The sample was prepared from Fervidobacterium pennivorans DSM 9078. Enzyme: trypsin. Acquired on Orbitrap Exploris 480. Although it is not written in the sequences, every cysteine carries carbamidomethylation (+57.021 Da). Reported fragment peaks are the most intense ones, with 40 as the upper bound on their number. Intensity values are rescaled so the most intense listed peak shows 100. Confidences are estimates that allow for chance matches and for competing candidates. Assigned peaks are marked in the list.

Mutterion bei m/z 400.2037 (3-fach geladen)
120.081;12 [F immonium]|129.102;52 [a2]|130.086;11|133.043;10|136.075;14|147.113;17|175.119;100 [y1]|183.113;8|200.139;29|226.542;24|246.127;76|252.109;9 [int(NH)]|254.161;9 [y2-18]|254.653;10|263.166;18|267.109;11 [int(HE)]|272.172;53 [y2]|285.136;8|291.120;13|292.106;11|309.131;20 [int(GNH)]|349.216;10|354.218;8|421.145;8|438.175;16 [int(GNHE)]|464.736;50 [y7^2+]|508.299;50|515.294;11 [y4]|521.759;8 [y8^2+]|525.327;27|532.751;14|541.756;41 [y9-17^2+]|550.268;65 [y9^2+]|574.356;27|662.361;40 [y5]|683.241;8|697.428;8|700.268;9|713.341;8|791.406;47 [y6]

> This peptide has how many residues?
The peptide has 10 residues.

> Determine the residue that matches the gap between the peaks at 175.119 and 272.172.
Spacing 97.053 -> proline (P), residue mass 97.053.

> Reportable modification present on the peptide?
Modifications to report: none.

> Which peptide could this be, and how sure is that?
- VGNHEFDKPR (0.99)

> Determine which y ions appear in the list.
y1, y2, y4, y5, y6, y7, y8 and y9.